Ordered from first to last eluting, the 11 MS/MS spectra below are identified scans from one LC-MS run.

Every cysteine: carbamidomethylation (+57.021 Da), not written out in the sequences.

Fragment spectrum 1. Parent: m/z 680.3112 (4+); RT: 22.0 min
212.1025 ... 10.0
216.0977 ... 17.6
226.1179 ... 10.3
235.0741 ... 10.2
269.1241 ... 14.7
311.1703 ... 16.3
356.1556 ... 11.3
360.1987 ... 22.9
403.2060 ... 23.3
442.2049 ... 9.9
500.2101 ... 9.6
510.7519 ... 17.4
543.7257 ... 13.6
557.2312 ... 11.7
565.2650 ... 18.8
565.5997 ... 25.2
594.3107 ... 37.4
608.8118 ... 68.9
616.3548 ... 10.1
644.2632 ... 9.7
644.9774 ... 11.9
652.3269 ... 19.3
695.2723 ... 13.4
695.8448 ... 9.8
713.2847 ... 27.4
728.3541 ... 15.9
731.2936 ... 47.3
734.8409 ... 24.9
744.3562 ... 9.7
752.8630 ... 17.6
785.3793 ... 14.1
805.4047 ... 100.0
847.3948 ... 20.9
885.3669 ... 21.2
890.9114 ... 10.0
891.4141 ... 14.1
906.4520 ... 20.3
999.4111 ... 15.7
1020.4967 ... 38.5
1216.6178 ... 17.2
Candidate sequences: {"SGSTHSSSPGNSQNSSPVNTPNPHGQR": "99%"}
Mods: none; Formula: C107H168N40O44; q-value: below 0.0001; Taxon: Sparus aurata; Order taken from the database: S1-S6, P9-G10, P17-V18, P21-N22, P23-H24, G25-R27
Fragment assignments:
y3 360.1987
y5 594.3107
y7 805.4047
y7^2 403.2060
y8 906.4520
y9 1020.4967
y9^2 510.7519
y11 1216.6178
y11^2 608.8118
y12^2 652.3269
y13^2 695.8448
y14^2 752.8630
b6 557.2312
b7 644.2632
b8 731.2936
b10 885.3669
b11 999.4111
b11^2 500.2101
b12^2 543.7257
y14-NH3^2 744.3562
b8-H2O 713.2847
int(PN) 212.1025
int(SQ) 216.0977
int(PGN) 269.1241
int(PVN) 311.1703
int(SPGN) 356.1556

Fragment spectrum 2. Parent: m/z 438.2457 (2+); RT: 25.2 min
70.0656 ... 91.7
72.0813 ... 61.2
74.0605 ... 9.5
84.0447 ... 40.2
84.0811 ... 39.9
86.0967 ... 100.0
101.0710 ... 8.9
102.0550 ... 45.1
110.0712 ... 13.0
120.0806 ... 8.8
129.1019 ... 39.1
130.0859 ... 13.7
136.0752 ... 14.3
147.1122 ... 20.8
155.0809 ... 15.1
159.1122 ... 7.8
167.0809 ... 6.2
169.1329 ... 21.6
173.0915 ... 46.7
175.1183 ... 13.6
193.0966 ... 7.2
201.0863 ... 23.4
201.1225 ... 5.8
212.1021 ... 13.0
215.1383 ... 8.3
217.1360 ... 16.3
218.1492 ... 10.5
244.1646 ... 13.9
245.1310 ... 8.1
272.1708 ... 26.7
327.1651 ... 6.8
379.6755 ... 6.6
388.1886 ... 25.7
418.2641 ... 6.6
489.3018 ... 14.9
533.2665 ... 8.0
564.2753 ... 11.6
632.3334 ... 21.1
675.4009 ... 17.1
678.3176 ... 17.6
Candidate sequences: {"AESVASIAK": "99%"}
Mods: none; Formula: C37H66N10O14; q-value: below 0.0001; Taxon: Sparus aurata; Order taken from the database: A1-E2, S3-V4, S6-I7
Fragment assignments:
y1 147.1122
y2 218.1492
y4 418.2641
y5 489.3018
y7 675.4009
b2 201.0863
y1-H2O 129.1019
y1-NH3 130.0859
y2-NH3 201.1225
a2 173.0915
immonium V 72.0813
immonium E-H2O 84.0447
immonium K-NH3 84.0811
immonium L/I 86.0967
immonium E 102.0550

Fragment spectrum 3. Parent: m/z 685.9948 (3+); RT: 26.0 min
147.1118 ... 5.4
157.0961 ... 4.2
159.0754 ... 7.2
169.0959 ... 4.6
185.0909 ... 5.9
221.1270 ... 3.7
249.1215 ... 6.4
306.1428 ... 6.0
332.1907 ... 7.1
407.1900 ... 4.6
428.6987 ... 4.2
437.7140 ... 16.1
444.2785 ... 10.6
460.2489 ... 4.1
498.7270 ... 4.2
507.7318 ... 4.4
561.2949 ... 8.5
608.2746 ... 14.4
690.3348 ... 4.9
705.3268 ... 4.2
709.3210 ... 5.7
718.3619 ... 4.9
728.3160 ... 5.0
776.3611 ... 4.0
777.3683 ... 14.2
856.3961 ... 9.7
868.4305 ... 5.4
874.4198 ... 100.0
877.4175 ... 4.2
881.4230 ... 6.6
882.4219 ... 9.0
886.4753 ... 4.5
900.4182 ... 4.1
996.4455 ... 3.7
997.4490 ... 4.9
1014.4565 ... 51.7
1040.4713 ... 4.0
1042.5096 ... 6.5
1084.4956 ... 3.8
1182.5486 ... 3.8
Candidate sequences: {"SAFTPTHSANPAPSETQGQK": "99%"}
Mods: none; Formula: C87H134N26O32; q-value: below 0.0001; Taxon: Sparus aurata; Order taken from the database: S1-A2, P5-A9, P11-A12, G18-Q19
Fragment assignments:
y1 147.1118
y3 332.1907
y4 460.2489
y5 561.2949
y6 690.3348
y7 777.3683
y8 874.4198
y8^2 437.7140
y10 1042.5096
b2 159.0754
b3 306.1428
b4 407.1900
b9 900.4182
b10 1014.4565
b10^2 507.7318
b12 1182.5486
b10-H2O 996.4455
b10-H2O^2 498.7270
int(PS-CO) 157.0961
int(PA) 169.0959
int(PS) 185.0909
int(FT-CO) 221.1270
int(FT) 249.1215
int(PTHSAN) 608.2746

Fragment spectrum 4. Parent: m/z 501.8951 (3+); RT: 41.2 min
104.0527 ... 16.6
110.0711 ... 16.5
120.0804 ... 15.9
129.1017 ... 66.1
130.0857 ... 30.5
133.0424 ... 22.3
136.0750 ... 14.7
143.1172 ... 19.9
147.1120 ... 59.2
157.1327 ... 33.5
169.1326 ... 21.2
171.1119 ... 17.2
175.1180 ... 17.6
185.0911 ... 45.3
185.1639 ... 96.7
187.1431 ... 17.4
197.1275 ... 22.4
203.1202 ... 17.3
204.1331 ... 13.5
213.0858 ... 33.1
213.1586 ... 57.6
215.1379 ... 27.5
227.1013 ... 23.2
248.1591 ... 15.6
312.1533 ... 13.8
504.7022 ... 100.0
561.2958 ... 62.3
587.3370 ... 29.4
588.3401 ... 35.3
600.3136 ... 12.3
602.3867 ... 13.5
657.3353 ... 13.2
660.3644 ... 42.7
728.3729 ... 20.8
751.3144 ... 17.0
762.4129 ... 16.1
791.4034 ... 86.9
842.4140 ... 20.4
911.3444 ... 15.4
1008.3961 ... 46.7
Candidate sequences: {"DPVAIPCGHSYCK": "99%"}
Mods: only the fixed ones; Formula: C64H98N18O20S2; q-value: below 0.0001; Order taken from the database: D1-P2, A4-I5, G8-C12
Fragment assignments:
y1 147.1120
y6 751.3144
y7 911.3444
y8 1008.3961
y8^2 504.7022
b2 213.0858
b3 312.1533
y1-H2O 129.1017
y1-NH3 130.0857
a2 185.0911
immonium H 110.0711
immonium C(cam) 133.0424
immonium Y 136.0750

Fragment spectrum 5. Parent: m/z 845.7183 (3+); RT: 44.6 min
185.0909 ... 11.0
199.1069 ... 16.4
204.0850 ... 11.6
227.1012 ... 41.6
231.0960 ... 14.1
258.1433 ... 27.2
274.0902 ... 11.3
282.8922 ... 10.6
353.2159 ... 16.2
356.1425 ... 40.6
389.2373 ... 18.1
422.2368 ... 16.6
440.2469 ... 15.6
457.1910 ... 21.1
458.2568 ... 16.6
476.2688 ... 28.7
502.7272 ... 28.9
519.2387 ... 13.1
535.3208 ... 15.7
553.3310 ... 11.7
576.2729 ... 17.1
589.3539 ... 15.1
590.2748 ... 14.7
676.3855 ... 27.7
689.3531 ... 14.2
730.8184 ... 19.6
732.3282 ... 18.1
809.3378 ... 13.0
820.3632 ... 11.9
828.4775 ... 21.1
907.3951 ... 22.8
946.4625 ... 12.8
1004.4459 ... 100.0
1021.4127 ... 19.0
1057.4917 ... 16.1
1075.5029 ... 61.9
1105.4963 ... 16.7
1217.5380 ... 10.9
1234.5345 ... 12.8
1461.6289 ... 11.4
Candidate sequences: {"KLQSCDLTEPEETPSTEADEQK": "90%"}
Mods: only the fixed ones; Formula: C103H167N27O45S; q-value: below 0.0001; Taxon: Sparus aurata; Order taken from the database: K1-D6, L7-T8, P10-E11, T16-E17, D19-K22
Fragment assignments:
y4 519.2387
y5 590.2748
y7 820.3632
y8 907.3951
y9 1004.4459
y9^2 502.7272
y10 1105.4963
y11 1234.5345
y13^2 730.8184
b6 732.3282
b8 946.4625
b9 1075.5029
y2-NH3 258.1433
b3-NH3 353.2159
b4-NH3 440.2469
b9-H2O 1057.4917
int(PS) 185.0909
int(TP) 199.1069
int(EP) 227.1012
int(TE) 231.0960
int(EPE) 356.1425
int(TEPE) 457.1910

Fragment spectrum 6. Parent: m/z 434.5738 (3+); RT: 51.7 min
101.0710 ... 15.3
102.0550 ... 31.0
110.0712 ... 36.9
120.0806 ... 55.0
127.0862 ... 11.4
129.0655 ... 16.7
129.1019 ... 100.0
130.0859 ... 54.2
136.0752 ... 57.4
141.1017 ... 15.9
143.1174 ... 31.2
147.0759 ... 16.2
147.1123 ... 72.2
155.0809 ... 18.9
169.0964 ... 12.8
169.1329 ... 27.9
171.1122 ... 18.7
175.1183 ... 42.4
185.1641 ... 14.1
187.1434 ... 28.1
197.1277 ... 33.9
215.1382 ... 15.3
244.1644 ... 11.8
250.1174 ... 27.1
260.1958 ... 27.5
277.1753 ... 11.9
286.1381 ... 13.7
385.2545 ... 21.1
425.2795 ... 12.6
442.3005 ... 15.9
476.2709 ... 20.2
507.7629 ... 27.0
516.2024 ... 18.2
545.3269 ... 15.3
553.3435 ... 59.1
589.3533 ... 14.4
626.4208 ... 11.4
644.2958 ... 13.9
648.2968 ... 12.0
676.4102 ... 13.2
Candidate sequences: {"DREDKLDGLIK": "99%"}
Mods: none; Formula: C55H96N16O20; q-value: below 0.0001; Taxon: Sparus aurata; Order taken from the database: D1-D4, D7-G8
Fragment assignments:
y1 147.1123
y2 260.1958
y3^2 187.1434
y5 545.3269
b4 516.2024
b5 644.2958
y1-H2O 129.1019
y1-NH3 130.0859
int(LDG) 286.1381
immonium E 102.0550

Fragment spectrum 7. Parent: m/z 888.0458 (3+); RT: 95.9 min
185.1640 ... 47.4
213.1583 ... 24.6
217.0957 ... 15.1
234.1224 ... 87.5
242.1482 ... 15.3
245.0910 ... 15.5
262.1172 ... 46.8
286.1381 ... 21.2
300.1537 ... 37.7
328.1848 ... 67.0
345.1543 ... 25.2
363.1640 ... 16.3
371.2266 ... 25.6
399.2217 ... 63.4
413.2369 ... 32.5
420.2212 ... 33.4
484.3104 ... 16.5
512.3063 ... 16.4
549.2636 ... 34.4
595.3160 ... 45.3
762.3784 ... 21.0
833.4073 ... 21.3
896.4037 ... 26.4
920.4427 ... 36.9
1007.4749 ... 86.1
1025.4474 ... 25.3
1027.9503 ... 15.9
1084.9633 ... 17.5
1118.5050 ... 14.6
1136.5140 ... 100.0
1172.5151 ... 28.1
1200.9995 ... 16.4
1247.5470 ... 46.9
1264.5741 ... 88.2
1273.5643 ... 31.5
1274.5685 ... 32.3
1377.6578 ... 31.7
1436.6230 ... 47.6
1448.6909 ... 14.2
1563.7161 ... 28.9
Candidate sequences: {"NFTMDTENSSVYTFEGEDYREK": "90%"}
Mods: none; Formula: C114H164N28O44S; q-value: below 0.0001; Taxon: Sparus aurata; Order taken from the database: N1-F2, D5-V11, G16-D18, Y19-K22
Fragment assignments:
y4 595.3160
y7 896.4037
y8 1025.4474
y9 1172.5151
y10 1273.5643
y11 1436.6230
y18^2 1084.9633
y20^2 1200.9995
b2 262.1172
b3 363.1640
b2-NH3 245.0910
b3-H2O 345.1543
a2 234.1224
y10+i 1274.5685

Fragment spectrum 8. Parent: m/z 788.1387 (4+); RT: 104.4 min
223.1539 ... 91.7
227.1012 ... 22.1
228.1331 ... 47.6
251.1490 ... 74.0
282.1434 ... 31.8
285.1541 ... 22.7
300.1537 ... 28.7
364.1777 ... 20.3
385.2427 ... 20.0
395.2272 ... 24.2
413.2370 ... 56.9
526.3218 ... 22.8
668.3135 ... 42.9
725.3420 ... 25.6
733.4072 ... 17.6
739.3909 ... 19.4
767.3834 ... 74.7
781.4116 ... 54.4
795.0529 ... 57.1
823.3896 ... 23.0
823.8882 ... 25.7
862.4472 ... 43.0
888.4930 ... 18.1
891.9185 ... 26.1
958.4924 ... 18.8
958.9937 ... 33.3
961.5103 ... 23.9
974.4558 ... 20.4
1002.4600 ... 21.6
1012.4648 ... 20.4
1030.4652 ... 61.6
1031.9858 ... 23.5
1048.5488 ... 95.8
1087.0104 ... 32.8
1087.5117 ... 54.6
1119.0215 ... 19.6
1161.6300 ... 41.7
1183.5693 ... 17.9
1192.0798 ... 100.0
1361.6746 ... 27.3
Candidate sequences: {"HIMSAAGVPIIGGYHGEDQSNERLQAEAAK": "90%"}
Mods: none; Formula: C134H213N41O45S; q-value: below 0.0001; Taxon: Sparus aurata; Order taken from the database: H1-I2, M3-G7, P9-I10, G12-Y14, G16-K30
Fragment assignments:
y15^2 823.3896
y16^2 891.9185
y19^2 1030.4652
y20^2 1087.0104
y22^2 1192.0798
y22^3 795.0529
b2 251.1490
b7 668.3135
b8 767.3834
y22-NH3^2 1183.5693
b3-H2O 364.1777
b20-NH3^2 1002.4600
a2 223.1539
a8 739.3909
int(AGV) 228.1331
y15^2+i 823.8882
y20^2+i 1087.5117

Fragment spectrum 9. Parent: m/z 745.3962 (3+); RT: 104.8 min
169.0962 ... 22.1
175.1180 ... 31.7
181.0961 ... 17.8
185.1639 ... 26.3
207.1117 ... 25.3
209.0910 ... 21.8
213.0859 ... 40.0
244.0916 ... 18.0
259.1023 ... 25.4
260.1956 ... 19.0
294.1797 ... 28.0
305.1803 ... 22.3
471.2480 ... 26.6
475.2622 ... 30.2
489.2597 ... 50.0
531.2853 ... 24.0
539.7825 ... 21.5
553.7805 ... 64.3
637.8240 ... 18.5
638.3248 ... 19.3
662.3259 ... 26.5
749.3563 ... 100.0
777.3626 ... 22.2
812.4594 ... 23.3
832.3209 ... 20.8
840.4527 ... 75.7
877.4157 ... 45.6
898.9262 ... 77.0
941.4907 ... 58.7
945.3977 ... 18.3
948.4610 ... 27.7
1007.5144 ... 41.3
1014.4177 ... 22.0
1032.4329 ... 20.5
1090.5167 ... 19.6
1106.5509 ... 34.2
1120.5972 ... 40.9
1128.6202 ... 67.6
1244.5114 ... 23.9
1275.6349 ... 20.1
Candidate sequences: {"RLEAELGAHEPAIQSVLDTGK": "90%"}
Mods: none; Formula: C96H160N28O33; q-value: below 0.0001; Taxon: Sparus aurata; Order taken from the database: R1-A8, P11-A12, I13-D18, T19-K21
Fragment assignments:
y3 305.1803
y11 1128.6202
b8 840.4527
b9^2 489.2597
b10 1106.5509
b10^2 553.7805
b12^2 637.8240
b19-NH3^2 1007.5144
a8 812.4594
b12^2+i 638.3248
Likely co-fragmented peptide: IFCCHGGLSPDLQSMEQVR [z=3] - y1 175.1180, y4 531.2853, y5 662.3259, y6 749.3563, b7 832.3209, y7 877.4157, b8 945.3977, b9 1032.4329, b11 1244.5114

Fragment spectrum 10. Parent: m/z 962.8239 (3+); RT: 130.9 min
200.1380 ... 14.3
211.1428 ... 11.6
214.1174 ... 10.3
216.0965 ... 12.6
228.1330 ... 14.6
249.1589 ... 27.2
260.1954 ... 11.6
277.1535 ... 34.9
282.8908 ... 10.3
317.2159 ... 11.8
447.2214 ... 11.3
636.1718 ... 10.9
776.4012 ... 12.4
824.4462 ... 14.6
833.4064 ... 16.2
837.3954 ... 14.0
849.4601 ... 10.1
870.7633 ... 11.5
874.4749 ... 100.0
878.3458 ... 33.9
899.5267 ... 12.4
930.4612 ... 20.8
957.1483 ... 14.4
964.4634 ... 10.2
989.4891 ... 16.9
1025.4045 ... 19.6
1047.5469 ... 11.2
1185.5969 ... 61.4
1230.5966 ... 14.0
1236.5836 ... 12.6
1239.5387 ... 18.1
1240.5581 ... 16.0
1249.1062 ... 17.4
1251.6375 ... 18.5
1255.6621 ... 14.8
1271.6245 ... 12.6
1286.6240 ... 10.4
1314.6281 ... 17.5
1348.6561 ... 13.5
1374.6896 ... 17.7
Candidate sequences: {"YILPYPPDRDDRGDAHTVFQNVGLK": "90%"}
Mods: none; Formula: C130H196N36O39; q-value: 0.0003; Order taken from the database: Y1-I2, P4-D10, D11-D14, A15-V22, L24-K25
Fragment assignments:
y2 260.1954
y3 317.2159
y22^2 1249.1062
y23^3 870.7633
b2 277.1535
b10 1230.5966
b14^2 837.3954
a2 249.1589
precursor-NH3^3 957.1483

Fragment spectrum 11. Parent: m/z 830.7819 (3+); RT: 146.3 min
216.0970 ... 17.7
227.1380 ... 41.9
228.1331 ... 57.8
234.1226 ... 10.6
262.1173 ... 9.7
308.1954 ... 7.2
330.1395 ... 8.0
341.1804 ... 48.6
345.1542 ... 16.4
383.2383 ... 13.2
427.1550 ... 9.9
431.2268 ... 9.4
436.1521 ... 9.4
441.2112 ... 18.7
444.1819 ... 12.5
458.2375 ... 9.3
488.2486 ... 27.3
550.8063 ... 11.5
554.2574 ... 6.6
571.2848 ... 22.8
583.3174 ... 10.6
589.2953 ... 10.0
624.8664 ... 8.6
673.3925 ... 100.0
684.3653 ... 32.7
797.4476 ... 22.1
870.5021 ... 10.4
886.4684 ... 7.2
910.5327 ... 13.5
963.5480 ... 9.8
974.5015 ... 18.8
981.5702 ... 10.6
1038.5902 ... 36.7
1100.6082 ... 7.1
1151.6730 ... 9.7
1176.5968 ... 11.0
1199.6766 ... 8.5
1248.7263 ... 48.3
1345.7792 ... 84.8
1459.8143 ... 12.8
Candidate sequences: {"[Acetyl]-ALNFTINTNNPPLGALLTAEHVK": "99%"}
Mods: acetylation on the N-terminus; Formula: C112H180N30O34; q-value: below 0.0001; Taxon: Sparus aurata; Order taken from the database: A1-L2, I6-N9, A19-E20, H21-K23
Fragment assignments:
y3 383.2383
y5 583.3174
y6 684.3653
y7 797.4476
y8 910.5327
y9 981.5702
y10 1038.5902
y11 1151.6730
y12 1248.7263
y12^2 624.8664
y13 1345.7792
y13^2 673.3925
y14 1459.8143
b2 227.1380
b3 341.1804
b4 488.2486
b5 589.2953
y17-NH3^2 886.4684
b5-H2O 571.2848
int(NT) 216.0970
int(LN) 228.1331
int(NF-CO) 234.1226
int(NF) 262.1173
int(PPL) 308.1954
int(NTN) 330.1395
int(NTNN) 444.1819

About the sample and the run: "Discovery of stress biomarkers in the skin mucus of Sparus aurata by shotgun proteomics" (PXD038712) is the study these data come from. Sample: Sparus aurata. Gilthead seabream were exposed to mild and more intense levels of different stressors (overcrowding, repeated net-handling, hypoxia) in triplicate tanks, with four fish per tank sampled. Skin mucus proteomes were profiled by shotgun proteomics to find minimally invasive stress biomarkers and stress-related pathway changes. Experimental condition: material: skin mucus; treatment: hypoxia. For digestion, trypsin was used. Recorded on Q Exactive.